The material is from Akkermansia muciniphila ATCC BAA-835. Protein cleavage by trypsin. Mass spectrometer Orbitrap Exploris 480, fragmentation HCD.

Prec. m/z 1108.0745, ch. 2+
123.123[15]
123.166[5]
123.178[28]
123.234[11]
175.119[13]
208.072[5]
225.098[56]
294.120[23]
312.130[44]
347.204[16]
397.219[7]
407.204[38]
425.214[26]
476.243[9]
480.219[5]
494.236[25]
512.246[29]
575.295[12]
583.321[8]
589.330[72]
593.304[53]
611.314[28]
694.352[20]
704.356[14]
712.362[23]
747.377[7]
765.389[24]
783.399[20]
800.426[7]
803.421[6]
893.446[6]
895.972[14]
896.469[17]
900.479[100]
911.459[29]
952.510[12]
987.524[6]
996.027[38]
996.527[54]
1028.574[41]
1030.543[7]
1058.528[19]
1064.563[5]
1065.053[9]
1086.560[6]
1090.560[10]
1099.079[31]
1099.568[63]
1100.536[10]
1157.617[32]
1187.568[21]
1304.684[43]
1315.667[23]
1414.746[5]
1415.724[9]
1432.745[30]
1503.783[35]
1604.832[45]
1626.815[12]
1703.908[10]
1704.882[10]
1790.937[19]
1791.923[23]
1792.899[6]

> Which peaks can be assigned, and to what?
{"175.119": "y1", "225.098": "b2", "294.120": "b3-H2O", "312.130": "b3", "347.204": "y3", "397.219": "a4", "407.204": "b4-H2O", "425.214": "b4", "476.243": "y4", "494.236": "b5-H2O", "512.246": "b5", "583.321": "a6", "589.330": "y5", "593.304": "b6-H2O", "611.314": "b6", "694.352": "b7-H2O", "704.356": "y6", "712.362": "b7", "765.389": "b8-H2O", "783.399": "b8", "803.421": "y7", "893.446": "b9-H2O", "895.972": "y16++", "896.469": "y16++ isotope", "900.479": "y8", "911.459": "b9", "952.510": "y17++", "996.027": "y18++", "996.527": "y18++ isotope", "1028.574": "y9", "1058.528": "b10", "1064.563": "y19++", "1099.568": "prec-NH3++", "1157.617": "y10", "1187.568": "b11", "1304.684": "y11", "1315.667": "b12", "1414.746": "y12-H2O", "1415.724": "y12-NH3", "1432.745": "y12", "1503.783": "y13", "1604.832": "y14", "1626.815": "b15", "1703.908": "y15", "1790.937": "y16"}

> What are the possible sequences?
SHSISVTAQFEKPVDLETAR
Reliability: confident

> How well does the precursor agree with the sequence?
Error +2.9 ppm vs. calculated m/z 1108.0713.

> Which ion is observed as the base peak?
The peak at m/z 900.479 is the ion y8, which here means the last 8 residues (PVDLETAR), charge 1+.

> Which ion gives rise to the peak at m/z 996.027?
m/z 996.027 is labelled y18++, which refers to the last 18 residues (SISVTAQFEKPVDLETAR), charge 2+.

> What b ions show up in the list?
b2, b3, b4, b5, b6, b7, b8, b9, b10, b11, b12 and b15.